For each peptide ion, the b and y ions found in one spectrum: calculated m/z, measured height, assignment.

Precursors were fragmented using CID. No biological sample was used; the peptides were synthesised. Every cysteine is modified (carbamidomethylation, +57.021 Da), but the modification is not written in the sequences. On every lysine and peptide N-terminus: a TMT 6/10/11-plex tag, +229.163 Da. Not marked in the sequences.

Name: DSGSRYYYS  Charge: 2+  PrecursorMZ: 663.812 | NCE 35
982.427 (9999) (y_8+)
345.197 (6801) (b_1+)
611.291 (6298) (b_8++)
529.759 (2099) (b_7++)
366.696 (1400) (b_5++)
895.447 (700) (b_6+)
448.227 (500) (b_6++)
732.384 (400) (b_5+)
269.113 (300) (y_2+)
432.229 (300) (b_2+)
576.283 (300) (b_4+)
751.341 (300) (y_5+)
1058.510 (300) (b_7+)
595.240 (200) (y_4+)

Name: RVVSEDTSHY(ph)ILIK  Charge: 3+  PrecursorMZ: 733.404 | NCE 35
715.528 (9999) (y_4+)
376.276 (5097) (y_1+)
602.444 (5097) (y_3+)
798.885 (4499) (b_11++)
489.360 (3999) (y_2+)
855.427 (3701) (b_12++)
742.343 (2500) (b_10++)
458.258 (2400) (b_6++)
620.828 (2300) (b_9++)
642.352 (1700) (y_8++)
915.510 (1700) (b_6+)
800.483 (1600) (b_5+)
958.558 (1500) (y_5+)
699.865 (1400) (y_9++)
911.969 (1400) (b_13++)
671.440 (1300) (b_4+)
584.408 (900) (b_3+)
548.312 (800) (y_6++)
552.298 (800) (b_8++)
807.903 (700) (y_11++)
386.271 (600) (b_1+)
400.745 (600) (b_5++)
1103.589 (600) (b_8+)
591.828 (500) (y_7++)
857.437 (500) (y_12++)
485.340 (400) (b_2+)
1016.557 (400) (b_7+)
1283.696 (400) (y_8+)
301.726 (300) (y_3++)
336.224 (300) (b_4++)
508.782 (300) (b_7++)
1095.616 (300) (y_6+)
358.268 (200) (y_4++)
764.387 (200) (y_10++)
906.971 (200) (y_13++)
1182.649 (200) (y_7+)
479.782 (100) (y_5++)
1240.648 (100) (b_9+)

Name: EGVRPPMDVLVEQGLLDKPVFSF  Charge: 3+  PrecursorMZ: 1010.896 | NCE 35
1218.190 (9999) (b_18++)
1039.561 (8900) (b_17++)
868.964 (7597) (b_14++)
556.292 (6401) (b_8++)
925.506 (6298) (b_15++)
953.566 (5898) (y_6+)
776.424 (4899) (b_12++)
982.048 (4799) (b_16++)
840.453 (4599) (b_13++)
711.902 (3200) (b_11++)
1068.593 (3200) (y_7+)
662.368 (2700) (b_10++)
1181.677 (2700) (y_8+)
1351.782 (1700) (y_10+)
596.308 (1300) (y_5+)
1111.577 (1300) (b_8+)
1316.251 (1100) (b_20++)
605.826 (900) (b_9++)
1323.729 (900) (b_10+)
1422.798 (900) (b_11+)
671.404 (700) (b_4+)
1551.840 (700) (b_12+)
1294.761 (600) (y_9+)
1180.642 (500) (y_19++)
1608.883 (500) (y_12+)
1920.104 (500) (y_15+)
1210.645 (400) (b_9+)
1336.738 (400) (y_22++)
1389.785 (400) (b_21++)
1479.841 (400) (y_11+)
515.303 (300) (b_3+)
1679.899 (300) (b_13+)
359.213 (200) (b_1+)
400.187 (200) (y_3+)
854.480 (200) (y_13++)
960.556 (200) (y_15++)
1736.920 (200) (b_14+)
416.234 (100) (b_2+)
498.779 (100) (b_7++)
647.884 (100) (y_9++)
740.424 (100) (y_11++)
911.022 (100) (y_14++)
996.550 (100) (b_7+)
1258.693 (100) (y_20++)
1308.227 (100) (y_21++)
1707.952 (100) (y_13+)
1850.004 (100) (b_15+)

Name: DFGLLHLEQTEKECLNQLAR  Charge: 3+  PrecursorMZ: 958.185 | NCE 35
775.455 (9999) (b_5+)
1049.549 (9208) (y_15++)
662.371 (7367) (b_4+)
1264.678 (7367) (y_19++)
1349.717 (7367) (b_19++)
680.882 (6840) (y_9++)
924.478 (6576) (y_13++)
935.527 (6313) (b_12++)
912.514 (6054) (b_6+)
981.020 (5790) (y_14++)
1360.757 (5790) (y_9+)
874.456 (5263) (y_7+)
1106.091 (5263) (y_16++)
795.927 (4211) (y_11++)
1003.499 (3420) (y_8+)
345.197 (3156) (b_1+)
549.287 (3156) (b_3+)
859.956 (3156) (y_12++)
1000.049 (3156) (b_13++)
1154.641 (3156) (b_8+)
1193.627 (3156) (b_16++)
1314.199 (2895) (b_18++)
1025.598 (2632) (b_7+)
1191.144 (2632) (y_18++)
714.426 (2368) (y_6+)
456.761 (2106) (b_6++)
1257.657 (2106) (b_17++)
492.266 (1842) (b_2+)
601.342 (1842) (y_5+)
745.403 (1842) (y_10++)
1136.606 (1842) (b_15++)
1282.699 (1842) (b_9+)
577.824 (1578) (b_8++)
756.898 (1578) (b_11++)
1162.633 (1578) (y_17++)
641.853 (1316) (b_9++)
487.299 (1053) (y_4+)
513.303 (1053) (b_7++)
1080.064 (1053) (b_14++)
1489.799 (1053) (y_10+)
1512.790 (1053) (b_11+)
1590.847 (789) (y_11+)
359.240 (526) (y_3+)
692.377 (526) (b_10++)
1718.906 (526) (y_12+)
1847.948 (526) (y_13+)
1383.747 (263) (b_10+)
1961.032 (263) (y_14+)

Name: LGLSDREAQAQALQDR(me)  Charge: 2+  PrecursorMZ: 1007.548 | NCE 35
913.484 (9999) (b_15++)
715.419 (7597) (b_5+)
1825.961 (5698) (b_15+)
943.496 (5497) (y_8+)
650.342 (4299) (y_11++)
1299.676 (1700) (y_11+)
836.424 (1600) (y_15++)
791.941 (1400) (b_13++)
699.881 (1300) (b_11++)
616.341 (1200) (y_5+)
735.399 (1100) (b_12++)
1199.658 (1000) (b_9+)
400.276 (900) (b_2+)
815.437 (900) (y_7+)
871.520 (900) (b_6+)
1014.533 (900) (y_9+)
1143.575 (900) (y_10+)
1000.562 (800) (b_7+)
513.360 (700) (b_3+)
343.254 (600) (b_1+)
855.970 (600) (b_14++)
1071.600 (600) (b_8+)
1398.754 (600) (b_11+)
600.392 (400) (b_4+)
744.400 (400) (y_6+)
1582.875 (400) (b_13+)
1671.841 (400) (y_15+)
572.291 (300) (y_10++)
635.851 (300) (b_10++)
707.855 (300) (y_12++)
1270.695 (300) (b_10+)
432.220 (200) (y_3+)
545.304 (200) (y_4+)
751.371 (200) (y_13++)
807.913 (200) (y_14++)
1469.791 (200) (b_12+)
1710.934 (100) (b_14+)

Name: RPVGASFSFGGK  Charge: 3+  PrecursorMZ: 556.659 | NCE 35
490.319 (9999) (y_3+)
516.295 (7201) (b_8++)
589.830 (4299) (b_9++)
637.387 (3601) (y_4+)
433.297 (3000) (y_2+)
472.779 (3000) (b_7++)
618.340 (3000) (b_10++)
724.419 (2300) (y_5+)
399.245 (1200) (b_6++)
376.276 (1100) (y_1+)
1031.583 (900) (b_8+)
797.483 (600) (b_6+)
944.552 (600) (b_7+)
319.197 (500) (y_4++)
646.851 (500) (b_11++)
710.451 (500) (b_5+)
386.271 (400) (b_1+)
355.729 (300) (b_5++)
871.488 (300) (y_6+)
479.763 (200) (y_7++)
582.393 (200) (b_3+)
958.520 (200) (y_7+)
320.211 (100) (b_4++)
362.713 (100) (y_5++)
639.414 (100) (b_4+)
641.853 (100) (y_11++)

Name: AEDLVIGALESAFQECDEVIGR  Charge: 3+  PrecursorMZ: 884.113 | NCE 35
870.513 (9999) (b_6+)
998.572 (7047) (b_8+)
862.401 (6592) (y_15++)
345.224 (6365) (y_3+)
848.393 (6365) (y_7+)
757.429 (5000) (b_5+)
1545.836 (5000) (b_13+)
1240.699 (4317) (b_10+)
1252.563 (4317) (y_10+)
1111.656 (3637) (b_9+)
662.304 (3410) (y_11++)
977.436 (3410) (y_8+)
444.293 (2727) (y_4+)
1398.768 (2727) (b_12+)
826.883 (2272) (y_14++)
1323.600 (2272) (y_11+)
1105.494 (2046) (y_9+)
1410.632 (2046) (y_12+)
626.785 (1591) (y_10++)
688.362 (1591) (y_6+)
770.341 (1136) (y_13++)
1327.731 (1136) (b_11+)
1539.674 (1136) (y_13+)
1673.895 (1136) (b_14+)
1053.530 (909) (y_19++)
489.221 (682) (y_8++)
545.277 (682) (b_3+)
658.361 (682) (b_4+)
996.988 (682) (y_18++)
573.336 (455) (y_5+)
927.535 (455) (b_7+)
1175.565 (455) (y_21++)
1802.937 (455) (b_15+)
344.685 (227) (y_6++)
947.454 (227) (y_17++)

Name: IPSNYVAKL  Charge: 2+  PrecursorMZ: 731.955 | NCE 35
1120.656 (9999) (y_8+)
343.254 (4199) (b_1+)
666.408 (4199) (b_8++)
560.397 (1400) (y_3+)
489.360 (1300) (y_2+)
659.465 (700) (y_4+)
804.445 (400) (b_5+)
822.529 (400) (y_5+)
641.382 (300) (b_4+)
903.514 (300) (b_6+)
936.572 (300) (y_6+)
974.551 (300) (b_7+)
1023.604 (200) (y_7+)
527.339 (100) (b_3+)

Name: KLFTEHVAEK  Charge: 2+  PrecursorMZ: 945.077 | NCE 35
812.483 (9999) (y_5+)
587.428 (9613) (b_1+)
576.355 (8461) (y_3+)
1302.725 (7690) (y_9+)
376.276 (7563) (y_1+)
1077.671 (7309) (b_5+)
1313.798 (6537) (b_7+)
1214.730 (6410) (b_6+)
1513.878 (6284) (b_9+)
675.424 (4743) (y_4+)
847.581 (4743) (b_3+)
1189.641 (4231) (y_8+)
1384.835 (4231) (b_8+)
757.443 (3845) (b_9++)
700.512 (3462) (b_2+)
505.318 (3205) (y_2+)
1042.573 (3076) (y_7+)
692.921 (2307) (b_8++)
607.869 (2179) (b_6++)
657.403 (1153) (b_7++)
948.628 (897) (b_4+)
539.339 (384) (b_5++)
651.866 (256) (y_9++)

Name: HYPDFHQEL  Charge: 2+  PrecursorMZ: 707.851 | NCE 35
642.304 (9999) (b_8++)
577.783 (9501) (b_7++)
742.372 (8700) (b_4+)
673.330 (4699) (y_5+)
1026.500 (3100) (b_6+)
513.753 (2900) (b_6++)
530.292 (2300) (b_2+)
889.441 (2199) (b_5+)
885.410 (1400) (y_7+)
371.690 (1100) (b_4++)
367.229 (1000) (b_1+)
526.262 (1000) (y_4+)
627.345 (600) (b_3+)
389.203 (500) (y_3+)
1048.473 (400) (y_8+)
443.209 (300) (y_7++)
394.682 (200) (y_6++)
524.740 (200) (y_8++)
788.357 (200) (y_6+)
445.224 (100) (b_5++)

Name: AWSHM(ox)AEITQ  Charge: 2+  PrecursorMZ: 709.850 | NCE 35
529.750 (9999) (b_7++)
586.292 (7997) (b_8++)
636.816 (7001) (b_9++)
1171.577 (2199) (b_8+)
429.710 (1800) (b_5++)
465.229 (1500) (b_6++)
248.124 (1400) (y_2+)
1058.493 (1300) (b_7+)
858.413 (1000) (b_5+)
929.450 (800) (b_6+)
574.319 (700) (b_3+)
487.287 (600) (b_2+)
490.251 (600) (y_4+)
301.207 (300) (b_1+)
361.208 (300) (y_3+)
561.288 (300) (y_5+)
845.382 (300) (y_7+)
1272.624 (300) (b_9+)
932.414 (200) (y_8+)
1118.494 (200) (y_9+)
559.750 (100) (y_9++)

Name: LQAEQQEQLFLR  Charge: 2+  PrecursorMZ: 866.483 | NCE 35
671.393 (9999) (b_4+)
1389.712 (9701) (y_11+)
676.414 (8900) (y_5+)
799.451 (8398) (b_5+)
1261.654 (8398) (y_10+)
1056.552 (8197) (b_7+)
1061.574 (7299) (y_8+)
471.313 (7201) (b_2+)
343.254 (6401) (b_1+)
1190.616 (4899) (y_9+)
1297.695 (4599) (b_9+)
542.350 (4499) (b_3+)
1184.611 (4399) (b_8+)
927.510 (4299) (b_6+)
1557.847 (3701) (b_11+)
933.515 (3601) (y_7+)
1444.763 (3501) (b_10+)
805.457 (2800) (y_6+)
435.271 (1700) (y_3+)
548.355 (1700) (y_4+)
288.203 (600) (y_2+)
531.291 (600) (y_8++)
695.360 (100) (y_11++)

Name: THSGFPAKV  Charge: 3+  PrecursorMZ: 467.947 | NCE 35
322.221 (9999) (y_4++)
380.203 (8197) (b_5++)
428.729 (7499) (b_6++)
643.434 (6098) (y_4+)
759.399 (4899) (b_5+)
306.669 (2099) (b_4++)
475.344 (1899) (y_2+)
546.381 (1400) (y_3+)
395.755 (1300) (y_5++)
612.330 (700) (b_4+)
278.158 (500) (b_3++)
642.877 (400) (b_8++)
424.266 (300) (y_6++)
234.642 (200) (b_2++)
331.218 (200) (b_1+)
555.309 (200) (b_3+)
790.502 (200) (y_5+)

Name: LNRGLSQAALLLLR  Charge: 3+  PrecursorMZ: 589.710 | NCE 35
740.464 (9999) (b_12++)
683.922 (9799) (b_11++)
627.455 (9599) (y_5+)
769.529 (4299) (y_7+)
570.838 (3999) (b_9++)
797.006 (3000) (b_13++)
698.492 (2900) (y_6+)
535.319 (2300) (b_8++)
514.371 (2199) (y_4+)
499.801 (1800) (b_7++)
401.287 (1200) (y_3+)
175.119 (1100) (y_1+)
897.588 (700) (y_8+)
984.620 (700) (y_9+)
1154.726 (700) (y_11+)
307.203 (600) (b_3++)
613.398 (600) (b_3+)
712.938 (600) (y_13++)
288.203 (500) (y_2+)
343.254 (500) (b_1+)
435.772 (500) (b_6++)
392.256 (400) (b_5++)
457.297 (400) (b_2+)
670.420 (400) (b_4+)
335.714 (300) (b_4++)
577.866 (300) (y_11++)
655.917 (300) (y_12++)
783.504 (300) (b_5+)
1140.669 (300) (b_9+)
492.814 (200) (y_9++)
1253.753 (200) (b_10+)
349.750 (100) (y_6++)
549.356 (100) (y_10++)
1366.837 (100) (b_11+)